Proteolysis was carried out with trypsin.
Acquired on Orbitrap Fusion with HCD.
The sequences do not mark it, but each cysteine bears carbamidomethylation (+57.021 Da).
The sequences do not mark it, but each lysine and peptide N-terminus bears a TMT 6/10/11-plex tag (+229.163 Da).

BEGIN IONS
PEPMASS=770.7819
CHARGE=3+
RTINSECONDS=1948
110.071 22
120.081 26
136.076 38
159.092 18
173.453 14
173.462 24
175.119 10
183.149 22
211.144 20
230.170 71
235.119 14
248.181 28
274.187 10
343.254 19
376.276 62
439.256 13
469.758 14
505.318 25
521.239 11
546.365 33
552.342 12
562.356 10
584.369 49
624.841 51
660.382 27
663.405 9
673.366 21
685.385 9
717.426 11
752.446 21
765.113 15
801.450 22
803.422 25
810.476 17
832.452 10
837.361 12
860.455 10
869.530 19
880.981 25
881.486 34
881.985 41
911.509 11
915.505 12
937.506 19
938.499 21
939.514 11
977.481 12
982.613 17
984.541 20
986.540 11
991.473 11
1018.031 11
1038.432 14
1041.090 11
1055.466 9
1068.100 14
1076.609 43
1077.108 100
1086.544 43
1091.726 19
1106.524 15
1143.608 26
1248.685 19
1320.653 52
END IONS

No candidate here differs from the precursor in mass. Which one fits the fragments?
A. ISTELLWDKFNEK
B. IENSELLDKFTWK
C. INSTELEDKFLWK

B, which is IENSELLDKFTWK.

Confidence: 99%
Peak annotations:
- 120.081: F immonium
- 159.092: W immonium
- 230.170: tag ion
- 343.254: b1+
- 376.276: y1+
- 562.356: y2+
- 584.369: y5++
- 663.405: y3+
- 673.366: b4+
- 765.113: prec-NH3+++
- 810.476: y4+
- 911.509: y11-NH3++
- 915.505: b6+
- 984.541: y12++
- 1143.608: b8+